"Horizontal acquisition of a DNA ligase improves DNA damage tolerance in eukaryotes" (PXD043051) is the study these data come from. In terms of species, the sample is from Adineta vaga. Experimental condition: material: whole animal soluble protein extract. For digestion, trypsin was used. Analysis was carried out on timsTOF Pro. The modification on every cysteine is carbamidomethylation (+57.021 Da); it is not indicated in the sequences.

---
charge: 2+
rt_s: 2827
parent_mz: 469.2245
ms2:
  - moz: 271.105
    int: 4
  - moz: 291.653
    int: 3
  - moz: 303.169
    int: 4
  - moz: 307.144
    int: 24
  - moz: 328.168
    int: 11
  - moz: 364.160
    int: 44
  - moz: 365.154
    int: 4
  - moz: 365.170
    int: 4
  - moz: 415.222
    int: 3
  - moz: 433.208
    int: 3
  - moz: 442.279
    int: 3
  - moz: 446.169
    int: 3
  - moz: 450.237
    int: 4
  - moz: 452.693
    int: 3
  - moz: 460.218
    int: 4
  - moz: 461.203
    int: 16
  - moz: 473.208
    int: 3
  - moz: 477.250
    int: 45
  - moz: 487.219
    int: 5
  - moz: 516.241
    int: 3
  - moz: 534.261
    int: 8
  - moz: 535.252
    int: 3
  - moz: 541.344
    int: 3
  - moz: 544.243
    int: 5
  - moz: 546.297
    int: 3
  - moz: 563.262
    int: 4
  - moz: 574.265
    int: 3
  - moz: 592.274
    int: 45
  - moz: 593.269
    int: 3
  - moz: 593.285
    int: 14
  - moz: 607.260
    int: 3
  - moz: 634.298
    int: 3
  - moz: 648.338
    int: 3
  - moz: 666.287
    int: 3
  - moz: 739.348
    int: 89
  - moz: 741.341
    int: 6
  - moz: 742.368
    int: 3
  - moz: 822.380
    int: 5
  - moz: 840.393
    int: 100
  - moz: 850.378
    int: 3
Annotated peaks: 307.144 y2 +CK, 477.250 y4 +LG, 592.274 y5 +D, 739.348 y6 +F, 840.393 y7 +T, 461.203 b4, 574.265 y5-H2O, 822.380 y7-H2O, 328.168 b3-H2O, 433.208 a4, 460.218 precursor-H2O++, 446.169 internal DLGC
Candidate: PTFDLGCK, probability 99%
PTMs: only the fixed ones
Calculated monoisotopic mass: 936.4375 Da
Precursor mass error: -3.3 ppm
Cleavages seen: 5 of 7
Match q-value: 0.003
Protein match: Flavin-containing monooxygenase (XAT740_LOCUS46804, A0A816AA11)
Residues: 347-354
Precursor neutral mass: 936.434 Da
Specificity: one end was not made by the enzyme